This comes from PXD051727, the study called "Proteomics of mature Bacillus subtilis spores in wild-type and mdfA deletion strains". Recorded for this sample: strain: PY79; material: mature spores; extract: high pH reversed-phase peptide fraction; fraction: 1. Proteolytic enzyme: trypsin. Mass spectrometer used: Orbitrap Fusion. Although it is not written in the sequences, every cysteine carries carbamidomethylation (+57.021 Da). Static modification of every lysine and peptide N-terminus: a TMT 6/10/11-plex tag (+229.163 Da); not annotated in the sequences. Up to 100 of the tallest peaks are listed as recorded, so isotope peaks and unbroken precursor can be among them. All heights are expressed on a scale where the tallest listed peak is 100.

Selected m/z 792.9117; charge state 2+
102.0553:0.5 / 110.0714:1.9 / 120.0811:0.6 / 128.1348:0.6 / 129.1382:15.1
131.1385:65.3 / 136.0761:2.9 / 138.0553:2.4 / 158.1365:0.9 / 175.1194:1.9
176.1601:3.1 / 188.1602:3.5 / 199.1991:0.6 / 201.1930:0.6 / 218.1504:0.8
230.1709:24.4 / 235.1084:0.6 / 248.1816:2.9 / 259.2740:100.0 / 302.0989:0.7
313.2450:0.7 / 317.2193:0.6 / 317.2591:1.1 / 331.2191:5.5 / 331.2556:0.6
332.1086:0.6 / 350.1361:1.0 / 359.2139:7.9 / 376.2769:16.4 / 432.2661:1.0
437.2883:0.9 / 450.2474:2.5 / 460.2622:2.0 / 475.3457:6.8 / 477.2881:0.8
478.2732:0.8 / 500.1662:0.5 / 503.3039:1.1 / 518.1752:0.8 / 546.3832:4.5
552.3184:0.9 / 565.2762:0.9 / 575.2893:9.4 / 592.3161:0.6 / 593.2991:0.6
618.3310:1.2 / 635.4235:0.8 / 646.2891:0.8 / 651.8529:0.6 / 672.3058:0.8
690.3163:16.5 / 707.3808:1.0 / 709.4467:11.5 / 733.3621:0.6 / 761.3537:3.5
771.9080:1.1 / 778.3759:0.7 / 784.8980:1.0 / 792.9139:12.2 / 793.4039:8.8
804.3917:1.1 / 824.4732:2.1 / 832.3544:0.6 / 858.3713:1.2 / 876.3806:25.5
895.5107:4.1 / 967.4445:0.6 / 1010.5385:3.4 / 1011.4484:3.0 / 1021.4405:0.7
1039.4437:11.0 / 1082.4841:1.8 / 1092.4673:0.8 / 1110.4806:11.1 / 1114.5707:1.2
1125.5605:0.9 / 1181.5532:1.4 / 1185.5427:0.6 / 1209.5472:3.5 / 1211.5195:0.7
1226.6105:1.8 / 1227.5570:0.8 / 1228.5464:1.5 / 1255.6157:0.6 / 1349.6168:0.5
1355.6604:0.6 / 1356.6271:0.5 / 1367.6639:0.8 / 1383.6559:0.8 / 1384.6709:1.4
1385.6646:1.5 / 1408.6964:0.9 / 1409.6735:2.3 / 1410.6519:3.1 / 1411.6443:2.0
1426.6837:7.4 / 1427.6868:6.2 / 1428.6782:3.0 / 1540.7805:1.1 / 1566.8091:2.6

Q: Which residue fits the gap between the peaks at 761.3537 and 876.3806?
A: Gap of 115.0269 observed, consistent with residue mass 115.0269 for aspartate (D).

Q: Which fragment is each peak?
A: y(1) +K 376.2769 | y(2) +V 475.3457 | y(3) +A 546.3832 | y(4) +Y 709.4467 | y(5) +D 824.4732 | y(6) +A 895.5107 | y(7) +D 1010.5385 | y(8) +D 1125.5605 | y(9) +T 1226.6105 | b(1) +E 359.2139 | b(2) +T 460.2622 | b(3) +D 575.2893 | b(4) +D 690.3163 | b(5) +A 761.3537 | b(6) +D 876.3806 | b(7) +Y 1039.4437 | b(8) +A 1110.4806 | b(9) +V 1209.5472 | b(4)-H2O 672.3058 | b(6)-H2O 858.3713 | b(7)-H2O 1021.4405 | b(8)-H2O 1092.4673 | a(1) 331.2191 | a(2) 432.2661 | a(5) 733.3621 | a(7) 1011.4484 | a(8) 1082.4841 | a(9) 1181.5532 | p 2+ 792.9139 | internal YA 235.1084 | internal DDA 302.0989 | internal TDD 332.1086 | internal ADY 350.1361 | imm. E 102.0553 | imm. Y 136.0761 | tag ion 230.1709 | tag reporter 128.1348 | tag reporter 129.1382 | tag reporter 131.1385

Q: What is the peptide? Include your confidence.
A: ETDDADYAVK, 99%

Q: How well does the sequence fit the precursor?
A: By calculation the m/z is 792.9115, which means an error of +0.2 ppm.

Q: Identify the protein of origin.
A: Regulatory protein RapC (rapC, P94415), residues 295 to 304.